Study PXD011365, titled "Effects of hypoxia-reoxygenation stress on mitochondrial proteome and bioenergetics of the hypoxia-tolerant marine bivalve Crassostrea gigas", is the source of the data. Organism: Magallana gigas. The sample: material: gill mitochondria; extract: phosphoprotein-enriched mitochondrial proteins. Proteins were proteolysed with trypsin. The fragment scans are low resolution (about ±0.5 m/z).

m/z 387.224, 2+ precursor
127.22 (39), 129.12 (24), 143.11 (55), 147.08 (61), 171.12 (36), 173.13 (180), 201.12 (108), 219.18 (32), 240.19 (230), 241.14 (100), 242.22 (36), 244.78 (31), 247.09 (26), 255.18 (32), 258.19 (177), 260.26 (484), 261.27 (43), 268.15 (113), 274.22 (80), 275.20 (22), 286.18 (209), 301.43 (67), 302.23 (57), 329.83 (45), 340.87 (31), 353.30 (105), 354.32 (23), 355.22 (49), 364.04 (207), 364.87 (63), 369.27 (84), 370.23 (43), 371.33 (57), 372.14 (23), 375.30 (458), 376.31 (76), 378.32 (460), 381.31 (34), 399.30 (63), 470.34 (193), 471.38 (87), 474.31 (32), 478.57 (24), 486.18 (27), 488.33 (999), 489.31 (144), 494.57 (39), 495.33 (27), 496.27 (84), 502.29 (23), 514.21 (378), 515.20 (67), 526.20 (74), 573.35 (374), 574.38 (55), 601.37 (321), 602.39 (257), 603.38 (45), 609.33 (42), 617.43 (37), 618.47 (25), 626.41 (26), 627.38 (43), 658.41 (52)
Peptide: DGILDLK
Estimated confidence: toss-up
Not ruled out: DGLLDLK, toss-up
Measured neutral mass: 772.433 Da
Peaks accounted for for the first candidate: 488.33 [y4]; 260.26 [y2]; 378.32 [p-H2O²⁺]; 375.30 [y3]; 514.21 [b5]; 601.37 [y5]; 286.18 [b3]; 470.34 [y4-H2O]; 173.13 [b2]; 258.19 [a3]; 489.31 [y4 13C]; 268.15 [b3-H2O]; 496.27 [b5-H2O]; 376.31 [y3 13C]; 515.20 [b5 13C]; 399.30 [b4]; 147.08 [y1]; 658.41 [y6]; 627.38 [b6]; 609.33 [b6-H2O]; 381.31 [b4-H2O]; 129.12 [y1-H2O]